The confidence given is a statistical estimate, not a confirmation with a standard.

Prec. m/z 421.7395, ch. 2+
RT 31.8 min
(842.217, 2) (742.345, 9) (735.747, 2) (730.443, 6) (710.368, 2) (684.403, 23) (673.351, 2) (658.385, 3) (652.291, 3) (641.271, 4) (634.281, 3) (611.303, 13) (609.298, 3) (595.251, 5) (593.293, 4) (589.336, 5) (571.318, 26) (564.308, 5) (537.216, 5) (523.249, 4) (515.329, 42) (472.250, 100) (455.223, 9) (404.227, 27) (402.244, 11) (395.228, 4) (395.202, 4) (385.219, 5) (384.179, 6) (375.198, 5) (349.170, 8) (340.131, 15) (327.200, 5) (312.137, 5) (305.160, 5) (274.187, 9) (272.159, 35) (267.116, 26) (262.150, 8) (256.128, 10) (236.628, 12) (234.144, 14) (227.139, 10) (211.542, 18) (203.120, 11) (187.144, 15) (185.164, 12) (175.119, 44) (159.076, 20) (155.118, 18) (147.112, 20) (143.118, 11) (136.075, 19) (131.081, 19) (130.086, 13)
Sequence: SALVPAER (99%)
Modifications: none
Elemental formula: C36H63N11O12
Monoisotopic mass: 841.4658 Da
Precursor error: -1.6 ppm
Matched intensity: 41%
Backbone bonds with an ion: 5 of 7
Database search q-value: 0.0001
From protein: DNA topoisomerase 2-binding protein 1 (Topbp1, Q6ZQF0)
Protein's organism: Mus musculus
Residues whose order the peaks leave open: S1-A2, A6-E7
Interpreted peaks: 175.119 -> y1, 375.198 -> y3, 472.250 -> y4, 236.628 -> y4++, 571.318 -> y5, 684.403 -> y6, 159.076 -> b2, 272.159 -> b3, 455.223 -> y4-NH3, 131.081 -> a2

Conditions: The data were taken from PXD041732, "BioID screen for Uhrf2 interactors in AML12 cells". Species sampled: Mus musculus. Sample details: strain: AML12; material: hepatocyte cell line cells; genotype: doxycycline-inducible Uhrf2-BioID; treatment: doxycycline + MG-132; dose: doxycycline 10 ug/ml, MG-132 5 uM; medium: DMEM, 10% FBS, 1% penicillin/streptomycin, 50 uM biotin; extract: streptavidin pull-down of biotinylated proteins. Proteolysis: trypsin. MS instrument: Q Exactive HF.